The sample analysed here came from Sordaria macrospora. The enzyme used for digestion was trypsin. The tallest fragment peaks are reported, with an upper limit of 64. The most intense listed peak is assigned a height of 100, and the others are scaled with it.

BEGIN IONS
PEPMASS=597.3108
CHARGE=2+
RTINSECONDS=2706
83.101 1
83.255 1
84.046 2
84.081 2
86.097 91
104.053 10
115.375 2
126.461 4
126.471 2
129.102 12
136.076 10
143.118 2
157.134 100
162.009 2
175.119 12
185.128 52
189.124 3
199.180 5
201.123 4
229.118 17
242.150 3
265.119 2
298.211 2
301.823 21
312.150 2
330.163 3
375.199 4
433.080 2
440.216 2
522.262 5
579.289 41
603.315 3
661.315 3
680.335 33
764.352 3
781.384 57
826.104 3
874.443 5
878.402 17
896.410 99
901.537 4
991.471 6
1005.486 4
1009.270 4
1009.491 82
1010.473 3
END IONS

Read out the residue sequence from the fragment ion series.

The precursor at m/z 597.3108 with charge 2+ has a neutral mass of 1192.607 Da.

y ladder, read from the C-terminal end, beginning with water plus a proton (19.018):
y1 175.119: +156.101 = R
y3 375.199: +200.080 = a gap (could be A + E, in either order)
y4 522.262: +147.063 = F
y5 579.289: +57.027 = G
y6 680.335: +101.046 = T
y7 781.384: +101.049 = T
y8 896.410: +115.026 = D
y9 1009.491: +113.081 = L/I
From the final y ion to the whole peptide (MH+): 184.12 = a gap (could be A + L/I, in either order)

b-ion series, N-terminus onward, starting at 1.007 (a proton):
b2 185.128: +184.121 = a gap (could be A + L/I, in either order)
b3 298.211: +113.083 = L/I

Together the steps give [184.121]LDTTGF[200.080]R, with each open stretch written as its mass. Read L as L or I.

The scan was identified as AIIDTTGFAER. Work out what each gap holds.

184.121 Da is AI, whose residues add up to 184.121.
200.080 Da is AE, whose residues add up to 200.080.
Peptide mass: 1192.609 Da (calculated).

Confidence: 0.99
Labelled peaks:
84.046	Imm-E-H2O
86.097	Imm-L/I
157.134	a2
175.119	y1
185.128	b2
201.123	internal-ID-CO
229.118	internal-ID
298.211	b3
330.163	internal-IDT
375.199	y3
522.262	y4
579.289	y5
680.335	y6
764.352	y7-NH3
781.384	y7
878.402	y8-H2O
896.410	y8
1009.491	y9